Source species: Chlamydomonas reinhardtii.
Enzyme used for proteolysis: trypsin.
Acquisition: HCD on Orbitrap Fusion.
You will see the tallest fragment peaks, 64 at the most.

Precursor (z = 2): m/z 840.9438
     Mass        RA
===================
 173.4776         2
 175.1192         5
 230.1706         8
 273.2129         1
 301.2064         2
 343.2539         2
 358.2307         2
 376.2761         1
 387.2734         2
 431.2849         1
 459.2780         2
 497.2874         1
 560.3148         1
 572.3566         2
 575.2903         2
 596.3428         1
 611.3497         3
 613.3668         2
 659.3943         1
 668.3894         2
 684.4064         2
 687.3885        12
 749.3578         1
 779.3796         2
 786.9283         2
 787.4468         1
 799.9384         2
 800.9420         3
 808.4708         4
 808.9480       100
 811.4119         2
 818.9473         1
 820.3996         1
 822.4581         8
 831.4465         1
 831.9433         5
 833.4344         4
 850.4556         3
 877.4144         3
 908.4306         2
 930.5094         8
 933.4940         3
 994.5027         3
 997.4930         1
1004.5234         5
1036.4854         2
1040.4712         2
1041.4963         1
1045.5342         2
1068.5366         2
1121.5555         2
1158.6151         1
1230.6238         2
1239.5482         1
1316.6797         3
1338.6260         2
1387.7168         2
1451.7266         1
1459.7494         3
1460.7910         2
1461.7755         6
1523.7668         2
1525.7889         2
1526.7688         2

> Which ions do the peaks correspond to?
y1 175.1192
y3 387.2734
y5 613.3668
y6 684.4064
y7 831.4465
y8 994.5027
b1 301.2064
b2 358.2307
b3 459.2780
b4 572.3566
b5 687.3885
b6 850.4556
b7 997.4930
b8 1068.5366
y5-NH3 596.3428
y8-CH4SO 930.5094
y9-CH4SO 1045.5342
y10-CH4SO 1158.6151
b7-CH4SO 933.4940
b8-CH4SO 1004.5234
b10-CH4SO 1230.6238
a1 273.2129
a3 431.2849
a5 659.3943
a6 822.4581
p-CH4SO++ 808.9480
p-H2O++ 831.9433
intact tag 230.1706

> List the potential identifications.
(tmt)-AGTLDYM(ox)APEVLR [near certain]

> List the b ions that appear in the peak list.
b1, b2, b3, b4, b5, b6, b7 and b8.

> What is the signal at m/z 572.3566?
m/z 572.3566 represents b4, namely the first 4 residues (AGTL), charge 1+.

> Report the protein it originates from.
Protein kinase domain-containing protein (CHLRE_02g113600v5, A0A2K3E377), residues 609 to 621; the same sequence is also encoded elsewhere (other genes: 2).

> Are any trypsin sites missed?
There are none.